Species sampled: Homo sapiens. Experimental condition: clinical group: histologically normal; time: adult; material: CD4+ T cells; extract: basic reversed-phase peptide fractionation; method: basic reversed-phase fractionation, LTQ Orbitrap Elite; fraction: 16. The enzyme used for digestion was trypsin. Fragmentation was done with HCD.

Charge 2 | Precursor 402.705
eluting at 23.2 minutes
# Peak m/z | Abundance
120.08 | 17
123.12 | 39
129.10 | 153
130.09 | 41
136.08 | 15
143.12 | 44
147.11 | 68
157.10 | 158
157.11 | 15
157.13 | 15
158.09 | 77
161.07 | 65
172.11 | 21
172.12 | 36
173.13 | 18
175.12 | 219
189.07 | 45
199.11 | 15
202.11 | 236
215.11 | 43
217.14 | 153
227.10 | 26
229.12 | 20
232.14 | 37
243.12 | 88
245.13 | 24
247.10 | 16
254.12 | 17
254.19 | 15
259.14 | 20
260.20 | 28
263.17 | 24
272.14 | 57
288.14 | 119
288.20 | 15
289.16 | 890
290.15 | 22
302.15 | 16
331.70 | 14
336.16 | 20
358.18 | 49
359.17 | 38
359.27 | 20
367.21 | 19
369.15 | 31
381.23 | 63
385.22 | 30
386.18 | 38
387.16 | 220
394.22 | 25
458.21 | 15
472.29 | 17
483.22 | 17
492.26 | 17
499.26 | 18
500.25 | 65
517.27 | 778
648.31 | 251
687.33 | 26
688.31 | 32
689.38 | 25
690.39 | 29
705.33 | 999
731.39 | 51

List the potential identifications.
VGMLN[Deamidated]GGR, 99%

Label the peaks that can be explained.
| m/z | ion |
|---|---|
| 129.10 | a2 |
| 157.10 | b2 |
| 157.11 | y1-H2O |
| 158.09 | y1-NH3 |
| 161.07 | int GM-CO |
| 175.12 | y1 |
| 189.07 | int GM |
| 215.11 | y2-NH3 |
| 217.14 | int ML-CO |
| 229.12 | int LN[Deamidated] |
| 232.14 | y2 |
| 245.13 | int ML |
| 259.14 | y5++ |
| 272.14 | y3-NH3 |
| 288.14 | b3 |
| 289.16 | y3 |
| 302.15 | int GML |
| 386.18 | y4-H2O |
| 387.16 | y4-NH3 |
| 500.25 | y5-NH3 |
| 517.27 | y5 |
| 648.31 | y6 |
| 688.31 | y7-NH3 |
| 705.33 | y7 |

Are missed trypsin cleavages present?
It has none.

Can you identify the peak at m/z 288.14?
m/z 288.14 is b3: the first 3 residues (VGM), charge 1+.

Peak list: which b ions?
b2 and b3.